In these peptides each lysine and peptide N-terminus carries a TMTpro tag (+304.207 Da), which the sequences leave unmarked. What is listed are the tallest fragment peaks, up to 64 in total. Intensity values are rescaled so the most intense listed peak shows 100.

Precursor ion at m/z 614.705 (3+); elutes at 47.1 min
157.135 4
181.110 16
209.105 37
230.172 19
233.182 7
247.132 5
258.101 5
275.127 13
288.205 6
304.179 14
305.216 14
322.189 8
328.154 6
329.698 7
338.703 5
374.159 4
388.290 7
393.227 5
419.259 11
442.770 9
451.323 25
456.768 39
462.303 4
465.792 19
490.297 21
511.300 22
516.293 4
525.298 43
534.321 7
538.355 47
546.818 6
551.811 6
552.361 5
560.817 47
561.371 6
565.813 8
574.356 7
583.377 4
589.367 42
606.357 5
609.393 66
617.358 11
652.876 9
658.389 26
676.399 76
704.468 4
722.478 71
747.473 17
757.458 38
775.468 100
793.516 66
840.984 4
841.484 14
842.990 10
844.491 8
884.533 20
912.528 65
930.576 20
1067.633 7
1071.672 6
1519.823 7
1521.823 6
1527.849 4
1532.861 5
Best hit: NAVSVHHALASK (99%)
PTMs: only the fixed ones
Formula: C69[13C]14H138N20[15N]4O22
Calculated monoisotopic mass: 1841.0769 Da
Backbone bonds with an ion: 11 of 11
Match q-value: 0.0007
Protein match: PH and SEC7 domain-containing protein 3 (Psd3, Q2PFD7)
Position in protein: 833-844
Order not shown by the fragments: none
Interpreted peaks: 181.110: HA-CO internal, 209.105: HA internal, 247.132: HH-CO internal, 275.127: HH internal, 305.216: whole tag, 322.189: HAL internal, 393.227: HALA internal, 419.259: b1, 451.323: y1, 456.768: b6²⁺, 462.303: a2, 465.792: y6²⁺, 490.297: b2, 516.293: b7-H2O²⁺, 525.298: b7²⁺, 534.321: y7²⁺, 538.355: y2, 551.811: b8-H2O²⁺, 560.817: b8²⁺, 561.371: a3, 589.367: b3, 609.393: y3, 617.358: b9²⁺, 652.876: b10²⁺, 658.389: b4-H2O, 676.399: b4, 704.468: y4-H2O, 722.478: y4, 747.473: a5, 757.458: b5-H2O, 775.468: b5, 793.516: y5, 884.533: a6, 912.528: b6, 930.576: y6, 1067.633: y7

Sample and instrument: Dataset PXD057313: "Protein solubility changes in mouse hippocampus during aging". Biological source: Mus musculus. Digestion was done with trypsin. Data were collected with HCD fragmentation on Orbitrap Exploris 480.